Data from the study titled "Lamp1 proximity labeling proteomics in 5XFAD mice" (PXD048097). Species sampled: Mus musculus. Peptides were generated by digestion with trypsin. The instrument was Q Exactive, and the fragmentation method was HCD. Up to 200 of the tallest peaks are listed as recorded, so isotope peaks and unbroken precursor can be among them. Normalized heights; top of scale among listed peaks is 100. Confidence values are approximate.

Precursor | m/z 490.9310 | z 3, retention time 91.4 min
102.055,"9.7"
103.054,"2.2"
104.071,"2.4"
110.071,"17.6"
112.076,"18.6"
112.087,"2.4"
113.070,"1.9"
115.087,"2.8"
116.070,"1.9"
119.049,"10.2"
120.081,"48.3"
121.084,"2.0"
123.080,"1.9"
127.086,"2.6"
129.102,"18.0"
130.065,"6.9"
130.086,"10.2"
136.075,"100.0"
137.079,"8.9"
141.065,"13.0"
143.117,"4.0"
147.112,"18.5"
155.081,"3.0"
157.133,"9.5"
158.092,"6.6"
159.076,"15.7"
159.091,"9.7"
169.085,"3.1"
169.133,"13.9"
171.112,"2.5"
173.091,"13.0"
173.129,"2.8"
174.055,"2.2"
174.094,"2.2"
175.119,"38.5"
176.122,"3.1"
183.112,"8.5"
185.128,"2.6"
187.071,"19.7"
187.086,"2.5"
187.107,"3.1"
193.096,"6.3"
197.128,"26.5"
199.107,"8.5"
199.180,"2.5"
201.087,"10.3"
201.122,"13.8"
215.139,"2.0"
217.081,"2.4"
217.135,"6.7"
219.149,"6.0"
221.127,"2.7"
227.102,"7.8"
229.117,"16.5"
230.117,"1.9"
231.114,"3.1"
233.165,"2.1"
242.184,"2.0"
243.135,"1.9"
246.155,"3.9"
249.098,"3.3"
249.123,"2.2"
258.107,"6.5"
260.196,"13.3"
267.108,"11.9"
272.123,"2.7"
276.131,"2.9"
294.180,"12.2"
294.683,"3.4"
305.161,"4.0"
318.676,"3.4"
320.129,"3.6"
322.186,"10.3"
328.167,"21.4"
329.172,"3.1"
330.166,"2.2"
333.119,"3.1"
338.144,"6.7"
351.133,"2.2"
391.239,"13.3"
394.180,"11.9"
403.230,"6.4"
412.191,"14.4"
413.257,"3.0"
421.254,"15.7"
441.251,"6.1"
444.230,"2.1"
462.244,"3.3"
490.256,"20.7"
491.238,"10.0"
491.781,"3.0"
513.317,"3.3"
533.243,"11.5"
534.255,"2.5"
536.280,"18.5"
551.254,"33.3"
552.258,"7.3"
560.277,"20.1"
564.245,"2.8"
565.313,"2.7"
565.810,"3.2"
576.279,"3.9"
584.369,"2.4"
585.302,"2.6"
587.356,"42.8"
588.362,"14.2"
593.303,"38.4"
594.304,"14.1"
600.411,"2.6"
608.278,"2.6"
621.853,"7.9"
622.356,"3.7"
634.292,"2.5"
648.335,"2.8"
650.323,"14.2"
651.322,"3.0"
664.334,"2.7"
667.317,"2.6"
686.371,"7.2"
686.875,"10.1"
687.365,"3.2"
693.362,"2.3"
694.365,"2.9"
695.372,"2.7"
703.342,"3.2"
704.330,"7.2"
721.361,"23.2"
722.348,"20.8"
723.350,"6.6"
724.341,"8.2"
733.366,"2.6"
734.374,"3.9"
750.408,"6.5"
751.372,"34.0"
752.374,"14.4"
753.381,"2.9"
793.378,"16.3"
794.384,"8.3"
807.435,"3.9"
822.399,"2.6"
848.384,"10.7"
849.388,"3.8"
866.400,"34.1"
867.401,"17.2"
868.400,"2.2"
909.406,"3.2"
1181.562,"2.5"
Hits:
* EHAGK[+27.9949]IGYPVMIK (confidence 90%)
Modifications: formylation on K5 | Calculated mass: 1469.7701 Da | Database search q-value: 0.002 | From protein: Methylcrotonoyl-CoA carboxylase subunit alpha, mitochondrial (Mccc1, Q99MR8) | Protein positions: 189-201 | Protein's organism: Mus musculus | Measured neutral mass: 1469.771 Da | Order not fixed by the main ion series: E1-H2, G4-K5, P9-V10
Fragment matches:
ion	m/z
a1	102.055
imm H	110.071
y1-H2O	129.102
y1-NH3	130.086
imm Y	136.075
imm Y iso1	137.079
y1	147.112
y2-H2O	242.184
b2-H2O	249.098
y2	260.196
b2	267.108
b5++	276.131
y5++	294.180
y5++ iso1	294.683
b3-H2O	320.129
internal PVM	328.167
internal PVM iso1	329.172
b3	338.144
y3	391.239
internal PVMI	441.251
b5-H2O	533.243
b5	551.254
b5 iso1	552.258
y5	587.356
y5 iso1	588.362
b6	664.334
a7	693.362
b7-H2O	703.342
b7-NH3	704.330
b7	721.361
y6	750.408
y7	807.435
b8-H2O	866.400
b8-H2O iso1	867.401
b8-H2O iso2	868.400